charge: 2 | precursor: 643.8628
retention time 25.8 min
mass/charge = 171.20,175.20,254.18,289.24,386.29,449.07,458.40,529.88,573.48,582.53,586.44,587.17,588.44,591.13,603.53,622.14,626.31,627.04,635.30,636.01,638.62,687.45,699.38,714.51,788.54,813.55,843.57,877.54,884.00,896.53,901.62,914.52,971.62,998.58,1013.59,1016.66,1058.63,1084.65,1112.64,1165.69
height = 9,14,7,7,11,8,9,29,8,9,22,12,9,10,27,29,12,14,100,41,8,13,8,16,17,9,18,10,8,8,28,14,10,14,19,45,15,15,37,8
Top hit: NRDLTVNTVVR (prob. 0.99)
Chemical formula: C53H95N19O18
Precursor error: +0.6 ppm
Share of listed intensity explained: 54%
Cleavages seen: 10 of 10
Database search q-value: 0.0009
Residues whose order the peaks leave open: none
Fragment matches: 175.20 (y1), 254.18 (b2-NH3), 386.29 (b3), 587.17 (y10++), 588.44 (y5), 635.30 (parent-H2O++), 687.45 (y6), 699.38 (b6), 788.54 (y7), 813.55 (b7), 896.53 (b8-H2O), 901.62 (y8), 914.52 (b8), 998.58 (y9-H2O), 1013.59 (b9), 1016.66 (y9), 1084.65 (a10), 1112.64 (b10)

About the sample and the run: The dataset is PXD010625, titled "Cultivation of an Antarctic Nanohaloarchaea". Enzyme used for proteolysis: trypsin. Acquisition was done on Orbitrap Fusion Lumos. Fragment masses are of low resolution, good to about 0.5 m/z.